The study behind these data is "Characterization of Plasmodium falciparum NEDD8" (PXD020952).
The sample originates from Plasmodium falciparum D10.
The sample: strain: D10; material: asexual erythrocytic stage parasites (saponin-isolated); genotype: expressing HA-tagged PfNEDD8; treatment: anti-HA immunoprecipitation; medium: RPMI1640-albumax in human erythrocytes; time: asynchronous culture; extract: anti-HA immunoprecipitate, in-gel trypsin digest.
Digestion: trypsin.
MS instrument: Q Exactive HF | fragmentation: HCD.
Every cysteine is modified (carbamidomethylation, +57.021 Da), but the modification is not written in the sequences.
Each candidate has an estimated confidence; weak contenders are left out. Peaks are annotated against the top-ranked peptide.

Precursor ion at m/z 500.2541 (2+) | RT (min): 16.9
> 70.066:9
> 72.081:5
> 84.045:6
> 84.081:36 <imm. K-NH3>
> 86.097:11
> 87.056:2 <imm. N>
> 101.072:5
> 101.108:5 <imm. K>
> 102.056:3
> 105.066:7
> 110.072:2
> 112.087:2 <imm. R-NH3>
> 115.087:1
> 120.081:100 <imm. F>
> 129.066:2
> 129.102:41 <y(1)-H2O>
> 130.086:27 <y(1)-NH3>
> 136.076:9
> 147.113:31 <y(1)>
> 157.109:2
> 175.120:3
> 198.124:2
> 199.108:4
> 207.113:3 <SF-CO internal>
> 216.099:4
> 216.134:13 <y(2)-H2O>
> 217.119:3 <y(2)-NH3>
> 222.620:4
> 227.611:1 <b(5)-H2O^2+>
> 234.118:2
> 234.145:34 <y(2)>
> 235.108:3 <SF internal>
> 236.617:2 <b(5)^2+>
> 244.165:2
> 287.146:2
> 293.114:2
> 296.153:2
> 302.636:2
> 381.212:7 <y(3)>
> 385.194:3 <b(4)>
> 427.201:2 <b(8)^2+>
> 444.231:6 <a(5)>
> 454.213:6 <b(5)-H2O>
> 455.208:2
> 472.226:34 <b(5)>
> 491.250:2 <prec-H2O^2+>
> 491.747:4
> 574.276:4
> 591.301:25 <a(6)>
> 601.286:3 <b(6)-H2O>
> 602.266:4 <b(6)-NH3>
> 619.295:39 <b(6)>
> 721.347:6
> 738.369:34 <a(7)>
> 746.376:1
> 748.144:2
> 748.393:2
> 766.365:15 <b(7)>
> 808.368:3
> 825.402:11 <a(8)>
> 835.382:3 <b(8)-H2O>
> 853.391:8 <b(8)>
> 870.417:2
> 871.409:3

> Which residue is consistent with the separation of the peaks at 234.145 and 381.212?
A difference of 147.067 is observed; it matches phenylalanine (F), residue mass 147.068.

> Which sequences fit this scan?
RGGNSFFSK, 99%